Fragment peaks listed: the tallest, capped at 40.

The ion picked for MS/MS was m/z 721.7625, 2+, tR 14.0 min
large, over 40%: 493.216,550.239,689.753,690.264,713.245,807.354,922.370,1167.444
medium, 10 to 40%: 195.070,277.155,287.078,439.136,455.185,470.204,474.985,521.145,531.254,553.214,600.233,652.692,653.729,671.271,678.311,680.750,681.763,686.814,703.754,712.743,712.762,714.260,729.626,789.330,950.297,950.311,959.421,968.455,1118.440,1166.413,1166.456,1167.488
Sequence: M(ox)EDEDEQGWC(cam)K
Certainty: confident, 99%
Alternative assignments: none
Mods: oxidation on M1 and carbamidomethylation on C10 | Theoretical neutral mass: 1441.5126 Da | Cleavages seen: 6 of 10 | Protein: Protein kinase C and casein kinase substrate in neurons protein 2 (PACSIN2, Q9UNF0) | Protein positions: 456-466 | Species: Homo sapiens | Stretches of unproven order: M1-E2, D3-E4, W9-K11
Peak annotations: y3 (493.22); b4 (521.15); y4 (550.24); y5 (678.31); precursor-18^2+ (712.76); precursor-17^2+ (713.25); y6-18 (789.33); y6 (807.35); y7 (922.37); b8 (950.31); y9 (1166.46)

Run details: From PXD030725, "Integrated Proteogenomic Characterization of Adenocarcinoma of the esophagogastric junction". The sample comes from Homo sapiens. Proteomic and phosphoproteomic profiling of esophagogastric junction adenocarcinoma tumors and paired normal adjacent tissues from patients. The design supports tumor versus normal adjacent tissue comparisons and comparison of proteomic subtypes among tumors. The sample: material: esophagogastric junction tissue. Digestion was done with trypsin. The mass spectrometer was autoflex.